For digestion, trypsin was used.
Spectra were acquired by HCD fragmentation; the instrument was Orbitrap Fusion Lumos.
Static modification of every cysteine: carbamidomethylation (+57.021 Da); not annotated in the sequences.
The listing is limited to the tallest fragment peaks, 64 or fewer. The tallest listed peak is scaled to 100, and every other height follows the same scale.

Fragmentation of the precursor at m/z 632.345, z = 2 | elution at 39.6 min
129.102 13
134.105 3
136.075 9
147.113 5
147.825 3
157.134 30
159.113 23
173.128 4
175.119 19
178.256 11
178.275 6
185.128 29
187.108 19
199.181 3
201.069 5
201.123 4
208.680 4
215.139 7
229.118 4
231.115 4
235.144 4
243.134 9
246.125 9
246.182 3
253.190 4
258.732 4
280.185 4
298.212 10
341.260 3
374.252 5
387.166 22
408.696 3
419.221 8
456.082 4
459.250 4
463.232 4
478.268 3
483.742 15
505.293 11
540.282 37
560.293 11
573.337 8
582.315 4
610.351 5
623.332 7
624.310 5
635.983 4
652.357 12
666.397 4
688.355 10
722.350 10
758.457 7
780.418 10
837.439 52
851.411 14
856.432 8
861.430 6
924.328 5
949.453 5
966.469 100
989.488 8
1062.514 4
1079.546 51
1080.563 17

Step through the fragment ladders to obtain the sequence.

Taking the precursor at m/z 632.345 with its charge of 2+, we get a neutral mass of 1262.675 Da.

y-ion ladder, read starting at the C-terminus, from H2O plus a proton (19.018):
y1 175.119: +156.101 = R
y3 374.252: +199.133 = a gap that may be A + K (this step gives no order)
y4 505.293: +131.041 = M
y5 652.357: +147.064 = F
y6 780.418: +128.061 = Q
y7 837.439: +57.021 = G
y8 966.469: +129.030 = E
y9 1079.546: +113.077 = L/I
The last y ion falls 184.14 short of MH+, which corresponds to a gap that may be A + L/I (this step gives no order)

b series (read from the N-terminus; start 1.007, a proton):
b2 185.128: +184.121 = a gap that may be A + L/I (this step gives no order)
b3 298.212: +113.084 = L/I

So far the sequence reads (184.121 Da)LEGQFM(199.133 Da)R, with masses in place of the unread parts. L = Leu or Ile.

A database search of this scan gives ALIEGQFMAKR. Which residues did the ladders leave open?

- AL: calculated 184.121, observed 184.121
- AK: calculated 199.132, observed 199.133
Its calculated mass is 1262.681 Da, and the precursor gives 1262.675.

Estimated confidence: confident, 99%
Labelled peaks:
y8	966.47
y7	837.44
y9	1079.55
y9++	540.28
a2	157.13
b2	185.13
y1	175.12
y8++	483.74
y5	652.36
y4	505.29
y6	780.42
b3	298.21
IE internal	243.13
y7++	419.22
precursor-H2O++	623.33
IE-CO internal	215.14
y8-NH3	949.45
y3	374.25